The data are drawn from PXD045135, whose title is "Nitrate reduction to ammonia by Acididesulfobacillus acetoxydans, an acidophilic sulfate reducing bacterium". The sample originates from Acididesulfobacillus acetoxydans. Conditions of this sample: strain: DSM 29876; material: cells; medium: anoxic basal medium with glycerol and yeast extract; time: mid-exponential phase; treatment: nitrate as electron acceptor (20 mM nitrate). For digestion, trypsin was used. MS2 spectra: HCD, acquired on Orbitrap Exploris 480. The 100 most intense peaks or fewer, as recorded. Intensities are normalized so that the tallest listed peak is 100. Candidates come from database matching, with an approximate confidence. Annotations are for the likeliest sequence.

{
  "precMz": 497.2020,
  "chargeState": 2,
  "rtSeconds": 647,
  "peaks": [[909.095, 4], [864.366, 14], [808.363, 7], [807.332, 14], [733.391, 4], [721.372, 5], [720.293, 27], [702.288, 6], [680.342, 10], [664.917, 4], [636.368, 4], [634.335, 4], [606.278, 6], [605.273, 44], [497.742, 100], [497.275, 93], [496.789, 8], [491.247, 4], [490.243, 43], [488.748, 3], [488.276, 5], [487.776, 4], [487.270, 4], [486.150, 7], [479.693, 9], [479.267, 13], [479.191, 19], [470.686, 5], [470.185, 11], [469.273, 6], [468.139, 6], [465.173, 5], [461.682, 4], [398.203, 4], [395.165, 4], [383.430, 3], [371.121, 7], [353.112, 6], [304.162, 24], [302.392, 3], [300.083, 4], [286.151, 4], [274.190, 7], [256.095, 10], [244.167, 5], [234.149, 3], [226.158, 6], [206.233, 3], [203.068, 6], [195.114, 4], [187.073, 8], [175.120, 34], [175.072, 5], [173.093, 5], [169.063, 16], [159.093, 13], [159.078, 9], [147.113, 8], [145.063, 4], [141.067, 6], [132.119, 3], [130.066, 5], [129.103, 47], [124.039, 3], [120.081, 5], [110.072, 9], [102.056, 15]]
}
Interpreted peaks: {"102.056": "a(1)", "145.063": "GS internal", "159.078": "a(2)", "159.093": "immonium W", "169.063": "b(2)-H2O", "175.072": "SD-CO internal", "175.120": "y(1)", "187.073": "b(2)", "203.068": "SD internal", "256.095": "b(3)-H2O", "286.151": "y(2)-H2O", "304.162": "y(2)", "371.121": "b(4)-H2O", "395.165": "y(6)-H2O++", "486.150": "b(5)-H2O", "490.243": "y(3)", "491.247": "y(3) 13C", "605.273": "y(4)", "606.278": "y(4) 13C", "702.288": "y(5)-H2O", "720.293": "y(5)", "807.332": "y(6)", "864.366": "y(7)"}
Suggested sequence: EGSDDWER - very high, 99%
Modified residues: none
Molecular formula: C40H56N12O18
Bond coverage: 7 of 7
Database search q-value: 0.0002
Protein match: UBA-like (DEACI_1283, A0A8S0Y4Z3)
Protein positions: 137-144
Protein's organism: Acididesulfobacillus acetoxydans
Order not shown by the fragments: none